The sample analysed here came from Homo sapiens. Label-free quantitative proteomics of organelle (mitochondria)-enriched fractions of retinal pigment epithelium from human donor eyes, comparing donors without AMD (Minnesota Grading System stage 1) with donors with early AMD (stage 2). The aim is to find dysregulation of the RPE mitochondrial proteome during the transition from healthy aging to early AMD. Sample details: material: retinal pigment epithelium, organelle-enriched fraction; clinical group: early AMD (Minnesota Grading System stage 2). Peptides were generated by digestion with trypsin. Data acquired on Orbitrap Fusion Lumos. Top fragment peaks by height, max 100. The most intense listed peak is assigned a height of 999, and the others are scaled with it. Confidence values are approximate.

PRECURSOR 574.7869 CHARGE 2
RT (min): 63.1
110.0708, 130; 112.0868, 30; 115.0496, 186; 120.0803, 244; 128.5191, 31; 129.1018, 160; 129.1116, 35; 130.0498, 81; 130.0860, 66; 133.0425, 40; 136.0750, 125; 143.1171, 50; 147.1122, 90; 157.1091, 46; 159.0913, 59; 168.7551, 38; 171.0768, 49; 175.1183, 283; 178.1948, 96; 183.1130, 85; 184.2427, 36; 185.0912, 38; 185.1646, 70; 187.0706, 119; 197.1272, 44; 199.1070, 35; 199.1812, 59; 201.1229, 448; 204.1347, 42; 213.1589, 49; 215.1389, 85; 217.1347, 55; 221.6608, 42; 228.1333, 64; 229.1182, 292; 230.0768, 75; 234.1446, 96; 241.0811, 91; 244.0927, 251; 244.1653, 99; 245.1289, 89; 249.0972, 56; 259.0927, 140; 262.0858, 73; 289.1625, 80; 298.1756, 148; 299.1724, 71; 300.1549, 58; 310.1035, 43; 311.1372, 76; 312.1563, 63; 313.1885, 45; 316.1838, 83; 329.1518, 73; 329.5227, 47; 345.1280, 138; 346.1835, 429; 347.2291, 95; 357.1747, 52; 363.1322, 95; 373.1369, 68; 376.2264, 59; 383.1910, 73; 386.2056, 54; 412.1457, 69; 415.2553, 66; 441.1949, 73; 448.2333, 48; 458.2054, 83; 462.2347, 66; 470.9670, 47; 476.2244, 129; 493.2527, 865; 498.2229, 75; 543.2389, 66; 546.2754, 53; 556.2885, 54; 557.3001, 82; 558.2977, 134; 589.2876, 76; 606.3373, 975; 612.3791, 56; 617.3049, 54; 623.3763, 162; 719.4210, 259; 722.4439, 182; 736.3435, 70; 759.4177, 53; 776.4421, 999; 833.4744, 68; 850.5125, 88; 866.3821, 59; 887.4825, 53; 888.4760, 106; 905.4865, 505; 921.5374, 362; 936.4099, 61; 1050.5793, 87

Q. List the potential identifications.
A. GGEEGLLFGNR
Confidence: firm

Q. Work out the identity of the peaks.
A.
mz,ion
175.12,y1+
289.16,y2+
346.18,y3+
493.25,y4+
606.34,y5+
719.42,y6+
776.44,y7+
905.49,y8+
546.28,y10++
115.05,b2+
244.09,b3+
373.14,b4+
543.24,b6+
157.11,y1-H2O+
476.22,y4-NH3+
759.42,y7-NH3+
887.48,y8-H2O+
412.15,b5-H2O+
187.07,int. GE
241.08,int. EE-H2O
259.09,int. EE
112.09,imm(R-NH3)
120.08,imm(F)
Probably co-isolated: VEAQVYILSK [z=2] - y1+ 147.11, b2+ 229.12, y2+ 234.14, b3+ 300.15, y3+ 347.23, y5+ 623.38, y6+ 722.44, y8+ 921.54, y9+ 1050.58